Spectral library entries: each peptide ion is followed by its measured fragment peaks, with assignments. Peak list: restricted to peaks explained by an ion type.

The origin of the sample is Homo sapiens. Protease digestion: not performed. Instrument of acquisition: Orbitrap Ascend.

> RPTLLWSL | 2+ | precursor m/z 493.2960
132.102 115 y1+
159.092 222 W immonium
201.124 42 y2-H2O+
215.140 15 TL internal
219.134 430 y2+
246.124 15 WS-CO internal
254.161 21 b2+
274.119 32 WS internal
300.171 20 LW internal
355.210 11 b3+
387.203 17 y3-H2O+
405.212 17 y3+
440.299 27 a4+
468.294 128 b4+
484.291 30 parent-H2O++
553.382 130 a5+
581.377 652 b5+
739.462 338 a6+
749.452 10 b6-H2O+
767.457 999 b6+
826.494 101 a7+
836.479 198 b7-H2O+
854.489 553 b7+
Confidence: high, 99%